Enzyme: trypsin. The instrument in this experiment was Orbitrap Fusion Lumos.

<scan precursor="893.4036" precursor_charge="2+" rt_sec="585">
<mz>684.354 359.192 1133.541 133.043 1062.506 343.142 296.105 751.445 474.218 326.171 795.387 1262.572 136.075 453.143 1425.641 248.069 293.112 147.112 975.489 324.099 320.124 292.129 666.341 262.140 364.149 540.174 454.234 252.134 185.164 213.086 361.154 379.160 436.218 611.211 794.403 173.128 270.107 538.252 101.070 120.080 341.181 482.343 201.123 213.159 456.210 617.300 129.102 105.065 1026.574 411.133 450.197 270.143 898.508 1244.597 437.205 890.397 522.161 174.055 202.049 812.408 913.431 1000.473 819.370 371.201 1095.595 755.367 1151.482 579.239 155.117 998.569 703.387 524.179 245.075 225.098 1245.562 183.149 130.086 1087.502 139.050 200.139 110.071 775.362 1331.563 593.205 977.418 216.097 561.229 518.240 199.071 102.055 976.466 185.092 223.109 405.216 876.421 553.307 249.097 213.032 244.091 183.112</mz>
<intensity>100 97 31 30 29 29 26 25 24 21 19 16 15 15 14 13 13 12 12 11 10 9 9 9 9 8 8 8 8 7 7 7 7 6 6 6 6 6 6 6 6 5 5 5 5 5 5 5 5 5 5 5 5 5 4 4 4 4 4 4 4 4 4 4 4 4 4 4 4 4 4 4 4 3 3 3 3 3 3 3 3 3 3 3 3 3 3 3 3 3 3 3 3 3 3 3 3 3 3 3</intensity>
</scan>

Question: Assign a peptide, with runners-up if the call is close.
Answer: ISC(+57.02)YEASYQPLDPDK
Probability: 99%
Alternative assignments: none found

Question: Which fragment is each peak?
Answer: imm(Q) 101.070, imm(E) 102.055, y1-H2O 129.102, y1-NH3 130.086, imm(C(cam)) 133.043, imm(Y) 136.075, y1 147.112, a2 173.128, b2-H2O 183.112, DP-CO internal 185.092, b2 201.123, DP internal 213.086, SC(+57.02) internal 248.069, y2 262.140, YQ internal 292.129, YE internal 293.112, C(+57.02)Y-CO internal 296.105, C(+57.02)Y internal 324.099, PLD internal 326.171, y3-H2O 341.181, b3-H2O 343.142, y3 359.192, b3 361.154, YEA internal 364.149, SYQ internal 379.160, SC(+57.02)Y internal 411.133, ASYQ internal 450.197, C(+57.02)YE internal 453.143, y4-H2O 456.210, y4 474.218, C(+57.02)YEA internal 524.179, PLDPD internal 538.252, SC(+57.02)YE internal 540.174, y6-H2O 666.341, y6 684.354, y7-H2O 794.403, y7-NH3 795.387, y7 812.408, y9 1062.506, y10 1133.541, y11-NH3 1245.562, y12 1425.641

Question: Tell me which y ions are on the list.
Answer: y1, y2, y3, y4, y6, y7, y9, y10 and y12.

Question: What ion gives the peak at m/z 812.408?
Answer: m/z 812.408 = y7; the last 7 residues (QPLDPDK), charge 1+.